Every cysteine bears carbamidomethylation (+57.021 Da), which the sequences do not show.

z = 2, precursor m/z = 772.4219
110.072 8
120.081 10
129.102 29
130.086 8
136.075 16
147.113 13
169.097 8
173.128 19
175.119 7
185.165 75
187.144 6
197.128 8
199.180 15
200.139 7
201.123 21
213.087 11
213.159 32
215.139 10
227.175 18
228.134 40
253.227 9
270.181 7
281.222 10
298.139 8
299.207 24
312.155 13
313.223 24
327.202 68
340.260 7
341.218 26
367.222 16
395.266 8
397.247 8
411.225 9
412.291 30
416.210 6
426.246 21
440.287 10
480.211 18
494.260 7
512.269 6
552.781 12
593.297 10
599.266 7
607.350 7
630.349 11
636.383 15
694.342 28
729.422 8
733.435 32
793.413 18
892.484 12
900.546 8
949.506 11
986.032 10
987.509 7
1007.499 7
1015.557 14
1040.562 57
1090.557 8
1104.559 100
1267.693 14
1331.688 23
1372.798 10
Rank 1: VIGGLPDVVTIM(ox)EGK
Reliability: 0.99
Could also be: none
Elemental formula: C68H118N16O22S
Theoretical neutral mass: 1542.8327 Da
Mass error: -2.3 ppm
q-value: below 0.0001
Species: Mus musculus
Order taken from the database: V1-I2, M12-G14
Interpreted peaks:
* 1104.559 = y(10)
* 185.165 = a(2)
* 327.202 = b(4)
* 1040.562 = y(10)-CH4SO
* 228.134 = internal IGG
* 213.159 = b(2)
* 412.291 = a(5)
* 129.102 = y(1)-H2O
* 694.342 = y(6)
* 341.218 = internal IGGL
* 299.207 = a(4)
* 1331.688 = y(13)
* 201.123 = internal VT
* 173.128 = internal VT-CO
* 480.211 = y(4)
* 793.413 = y(7)
* 1267.693 = y(13)-CH4SO
* 312.155 = internal PDV
* 147.113 = y(1)
* 552.781 = y(10) 2+
* 892.484 = y(8)
* 213.087 = internal PD
* 630.349 = y(6)-CH4SO
* 215.139 = internal TI
* 593.297 = y(5)
* 440.287 = b(5)
* 411.225 = internal PDVV
* 197.128 = internal TI-H2O
* 130.086 = y(1)-NH3
* 270.181 = b(3)
* 1007.499 = y(9)
* 187.144 = internal TI-CO
* 512.269 = internal PDVVT

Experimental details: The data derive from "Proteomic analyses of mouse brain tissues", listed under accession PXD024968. The sample was taken from Mus musculus. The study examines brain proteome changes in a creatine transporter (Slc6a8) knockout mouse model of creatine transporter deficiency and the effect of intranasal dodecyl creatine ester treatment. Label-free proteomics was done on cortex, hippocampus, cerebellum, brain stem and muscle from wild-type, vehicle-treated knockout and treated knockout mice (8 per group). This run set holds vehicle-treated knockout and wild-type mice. Protease: trypsin. Acquisition: HCD on Q Exactive HF.